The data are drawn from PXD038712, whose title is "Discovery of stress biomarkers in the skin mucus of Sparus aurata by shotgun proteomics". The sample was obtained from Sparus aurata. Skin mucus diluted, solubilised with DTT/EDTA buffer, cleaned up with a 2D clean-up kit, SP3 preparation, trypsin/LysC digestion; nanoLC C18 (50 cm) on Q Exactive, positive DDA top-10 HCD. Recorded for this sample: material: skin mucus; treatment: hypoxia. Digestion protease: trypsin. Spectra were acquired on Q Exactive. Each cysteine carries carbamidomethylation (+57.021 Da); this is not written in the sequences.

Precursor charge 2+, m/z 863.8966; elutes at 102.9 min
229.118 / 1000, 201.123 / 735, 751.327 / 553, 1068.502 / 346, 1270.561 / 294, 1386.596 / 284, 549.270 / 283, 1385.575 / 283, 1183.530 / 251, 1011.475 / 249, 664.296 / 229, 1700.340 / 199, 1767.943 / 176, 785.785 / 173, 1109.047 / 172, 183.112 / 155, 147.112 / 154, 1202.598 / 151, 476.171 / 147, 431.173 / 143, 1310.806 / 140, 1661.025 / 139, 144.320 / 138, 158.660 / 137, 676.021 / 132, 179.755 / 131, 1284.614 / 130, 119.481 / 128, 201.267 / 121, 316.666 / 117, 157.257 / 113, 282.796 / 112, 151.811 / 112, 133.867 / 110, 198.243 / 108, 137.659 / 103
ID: IDIDSN[+0.9840]GFISDCELK
Match confidence: 0.99
Modified residues: deamidation on N6
Elemental formula: C73H115N17O29S
Share of listed intensity explained: 55%
Bond coverage: 10 of 14
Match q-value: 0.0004
Taxon: Sparus aurata
Ions assigned:
229.118 / 1000 "b2", 201.123 / 735 "a2", 751.327 / 553 "y6", 1068.502 / 346 "y9", 1270.561 / 294 "y11", 1386.596 / 284 "?", 549.270 / 283 "y4", 1385.575 / 283 "y12", 1183.530 / 251 "y10", 1011.475 / 249 "y8", 664.296 / 229 "y5", 1700.340 / 199 "?", 1767.943 / 176 "?", 785.785 / 173 "?", 1109.047 / 172 "?", 183.112 / 155 "?", 147.112 / 154 "y1", 1202.598 / 151 "?", 476.171 / 147 "?", 431.173 / 143 "?", 1310.806 / 140 "?", 1661.025 / 139 "?", 144.320 / 138 "?", 158.660 / 137 "?", 676.021 / 132 "?", 179.755 / 131 "?", 1284.614 / 130 "?", 119.481 / 128 "?", 201.267 / 121 "?", 316.666 / 117 "?", 157.257 / 113 "?", 282.796 / 112 "?", 151.811 / 112 "?", 133.867 / 110 "?", 198.243 / 108 "?", 137.659 / 103 "?"